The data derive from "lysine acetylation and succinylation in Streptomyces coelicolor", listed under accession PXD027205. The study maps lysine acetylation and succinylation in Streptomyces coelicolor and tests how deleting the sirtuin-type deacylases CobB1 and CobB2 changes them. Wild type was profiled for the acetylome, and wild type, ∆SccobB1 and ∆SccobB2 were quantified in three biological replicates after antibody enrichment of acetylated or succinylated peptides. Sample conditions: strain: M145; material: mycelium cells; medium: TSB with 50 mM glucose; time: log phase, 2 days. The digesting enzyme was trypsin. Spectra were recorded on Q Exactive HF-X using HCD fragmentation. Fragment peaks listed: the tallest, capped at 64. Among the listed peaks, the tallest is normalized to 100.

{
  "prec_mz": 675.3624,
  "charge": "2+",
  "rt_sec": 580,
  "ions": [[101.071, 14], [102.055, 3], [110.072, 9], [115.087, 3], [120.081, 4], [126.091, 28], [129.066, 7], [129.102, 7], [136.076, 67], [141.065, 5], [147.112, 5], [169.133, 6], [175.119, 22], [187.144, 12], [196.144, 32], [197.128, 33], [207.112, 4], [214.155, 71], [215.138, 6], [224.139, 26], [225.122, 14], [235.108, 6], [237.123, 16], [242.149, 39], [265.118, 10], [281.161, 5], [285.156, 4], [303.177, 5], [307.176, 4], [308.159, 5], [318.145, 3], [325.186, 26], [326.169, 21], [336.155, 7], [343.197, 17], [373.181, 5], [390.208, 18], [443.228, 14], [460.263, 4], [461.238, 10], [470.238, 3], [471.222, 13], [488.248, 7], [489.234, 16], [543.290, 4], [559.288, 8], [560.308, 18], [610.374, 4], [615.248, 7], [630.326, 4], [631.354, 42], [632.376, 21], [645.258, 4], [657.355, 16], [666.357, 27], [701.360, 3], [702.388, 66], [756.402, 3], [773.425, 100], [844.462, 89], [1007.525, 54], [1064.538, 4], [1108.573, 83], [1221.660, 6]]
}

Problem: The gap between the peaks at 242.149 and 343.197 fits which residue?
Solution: Here the gap is 101.048, a match for threonine (T) with its residue mass of 101.048.

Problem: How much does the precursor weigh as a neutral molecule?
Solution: 1348.710 Da, calculated as (m/z − 1.00728) × 2.

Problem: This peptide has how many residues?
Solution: The peptide has 12 residues.

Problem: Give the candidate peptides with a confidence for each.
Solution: QLTYAAAAK(ac)SQR, probability 99%

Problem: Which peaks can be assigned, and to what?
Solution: 175.119 y1+ | 303.177 y2+ | 390.208 y3+ | 631.354 y5+ | 702.388 y6+ | 773.425 y7+ | 844.462 y8+ | 1007.525 y9+ | 1108.573 y10+ | 1221.660 y11+ | 242.149 b2+ | 343.197 b3+ | 373.181 y3-NH3+ | 543.290 y4-NH3+ | 756.402 y7-NH3+ | 224.139 b2-H2O+ | 225.122 b2-NH3+ | 325.186 b3-H2O+ | 326.169 b3-NH3+ | 488.248 b4-H2O+ | 489.234 b4-NH3+ | 559.288 b5-H2O+ | 630.326 b6-H2O+ | 701.360 b7-H2O+ | 101.071 a1+ | 214.155 a2+ | 666.357 precursor-H2O++ | 187.144 int(LT-CO) | 197.128 int(LT-H2O) | 207.112 int(YA-CO) | 215.138 int(LT) | 235.108 int(YA) | 237.123 int(TY-CO) | 265.118 int(TY) | 285.156 int(AAAA) | 318.145 int(TYA-H2O) | 336.155 int(TYA) | 126.091 imm K(ac)-NH3 | 136.076 imm Y

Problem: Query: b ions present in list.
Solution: b2 and b3.

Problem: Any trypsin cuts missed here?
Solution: None.

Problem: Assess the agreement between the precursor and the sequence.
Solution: Theory gives m/z 675.3622; the error is then +0.2 ppm.

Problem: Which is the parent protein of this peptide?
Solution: Probable acyl-CoA dehydrogenase fadE25 (fadE, Q7AKM9), residues 303 to 314.